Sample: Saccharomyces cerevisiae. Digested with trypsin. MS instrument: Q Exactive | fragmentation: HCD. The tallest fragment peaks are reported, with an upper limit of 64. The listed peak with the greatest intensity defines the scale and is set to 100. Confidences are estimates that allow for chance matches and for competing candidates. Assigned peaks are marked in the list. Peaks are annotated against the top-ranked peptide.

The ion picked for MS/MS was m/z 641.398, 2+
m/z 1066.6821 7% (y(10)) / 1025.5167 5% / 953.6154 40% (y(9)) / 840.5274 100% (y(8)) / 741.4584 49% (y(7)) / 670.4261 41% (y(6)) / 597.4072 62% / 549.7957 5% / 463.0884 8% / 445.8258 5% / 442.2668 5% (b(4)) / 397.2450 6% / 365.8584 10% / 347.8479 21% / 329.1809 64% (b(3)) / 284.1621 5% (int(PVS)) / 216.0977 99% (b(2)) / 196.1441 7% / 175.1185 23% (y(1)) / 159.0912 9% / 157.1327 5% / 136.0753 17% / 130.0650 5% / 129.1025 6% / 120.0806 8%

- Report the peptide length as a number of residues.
  The peptide has 12 residues.

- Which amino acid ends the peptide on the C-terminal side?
  Arginine, written R.

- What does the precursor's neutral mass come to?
  It is 1280.781 Da, since (m/z − 1.00728) × 2 gives that value.

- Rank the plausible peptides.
  TNLIVAPVSVLR
Estimated confidence: 0.99

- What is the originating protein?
  ATP-dependent helicase ULS1 (ULS1, Q08562), residues 995 to 1006.

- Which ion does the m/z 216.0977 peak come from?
  The peak at m/z 216.0977 is b(2): the first 2 residues (TN), charge 1+.